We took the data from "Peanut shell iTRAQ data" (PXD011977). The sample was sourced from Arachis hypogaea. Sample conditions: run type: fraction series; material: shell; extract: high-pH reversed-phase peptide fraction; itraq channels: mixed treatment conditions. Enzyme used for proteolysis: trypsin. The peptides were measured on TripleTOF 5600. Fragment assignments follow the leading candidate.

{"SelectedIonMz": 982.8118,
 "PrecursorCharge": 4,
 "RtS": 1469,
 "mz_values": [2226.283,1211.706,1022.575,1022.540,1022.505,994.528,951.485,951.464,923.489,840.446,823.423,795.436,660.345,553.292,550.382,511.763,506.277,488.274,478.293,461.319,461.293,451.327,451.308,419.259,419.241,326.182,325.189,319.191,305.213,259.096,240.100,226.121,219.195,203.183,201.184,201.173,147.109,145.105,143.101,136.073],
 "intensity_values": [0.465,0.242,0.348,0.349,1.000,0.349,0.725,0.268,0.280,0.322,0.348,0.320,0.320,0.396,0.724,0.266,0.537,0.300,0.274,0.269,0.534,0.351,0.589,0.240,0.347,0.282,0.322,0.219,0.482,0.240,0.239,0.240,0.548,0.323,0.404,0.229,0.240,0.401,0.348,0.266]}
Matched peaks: y2 +VK[iTRAQ8plex] at 550.38, y13 at 2226.28, b1 +[iTRAQ8plex]-N at 419.26, b5 at 823.42, b6 +Q at 951.49, b7 +A at 1022.51, y11-NH3++ at 840.45, b2-H2O at 488.27, a2 at 478.29, a6 at 923.49, a7 at 994.53, PLN internal at 325.19, tag ion at 305.21
Peptide: [iTRAQ8plex]-NSPGYQAPLNVEQPK[iTRAQ8plex]PQFNYQQQLVK[iTRAQ8plex] (0.60)
Measured neutral mass: 3927.218 Da